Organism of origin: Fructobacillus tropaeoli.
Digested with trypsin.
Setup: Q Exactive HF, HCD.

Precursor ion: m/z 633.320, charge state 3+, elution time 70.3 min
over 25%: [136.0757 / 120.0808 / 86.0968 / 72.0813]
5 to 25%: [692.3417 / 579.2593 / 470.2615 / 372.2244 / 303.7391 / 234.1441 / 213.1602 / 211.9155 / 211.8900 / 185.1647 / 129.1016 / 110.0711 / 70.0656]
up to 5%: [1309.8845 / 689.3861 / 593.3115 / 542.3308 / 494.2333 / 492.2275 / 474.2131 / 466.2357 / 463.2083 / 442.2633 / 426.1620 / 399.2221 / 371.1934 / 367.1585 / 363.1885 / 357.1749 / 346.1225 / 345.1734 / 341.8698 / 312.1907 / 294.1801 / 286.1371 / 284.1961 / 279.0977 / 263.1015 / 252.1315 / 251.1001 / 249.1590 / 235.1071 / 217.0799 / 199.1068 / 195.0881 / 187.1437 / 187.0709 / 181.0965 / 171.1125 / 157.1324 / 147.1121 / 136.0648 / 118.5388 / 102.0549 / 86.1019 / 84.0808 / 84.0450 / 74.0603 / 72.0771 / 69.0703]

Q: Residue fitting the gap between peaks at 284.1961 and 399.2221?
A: A difference of 115.0260 is observed; it matches aspartate (D), residue mass 115.0269.

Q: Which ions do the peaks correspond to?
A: 147.11: y1, 74.06: y1++, 234.14: y2, 363.19: y3, 492.23: y4, 579.26: y5, 692.34: y6, 213.16: b2, 284.20: b3, 399.22: b4, 470.26: b5, 129.10: y1-H2O, 345.17: y3-H2O, 474.21: y4-H2O, 185.16: a2, 442.26: a5, 171.11: internal VA, 181.10: internal PT-H2O, 187.07: internal AD, 199.11: internal PT, 217.08: internal SE, 235.11: internal FD-CO, 251.10: internal DY-CO, 263.10: internal FD, 279.10: internal DY, 286.14: internal VAD, 294.18: internal PTI-H2O, 312.19: internal PTI, 346.12: internal SEE, 357.17: internal VADA, 426.16: internal FDY, 70.07: imm. P, 72.08: imm. V, 84.05: imm. E-H2O, 84.08: imm. K-NH3, 86.10: imm. L/I, 102.05: imm. E, 120.08: imm. F, 136.08: imm. Y

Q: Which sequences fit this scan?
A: IVADAPTIFDYLSEESK, very high

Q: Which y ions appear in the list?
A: y1, y2, y3, y4, y5 and y6.

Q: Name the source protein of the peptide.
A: Histidine--tRNA ligase (hisS, A0ABN9YIN2), residues 232 to 248.

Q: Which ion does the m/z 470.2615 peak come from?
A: m/z 470.2615 represents b5, namely the first 5 residues (IVADA), charge 1+.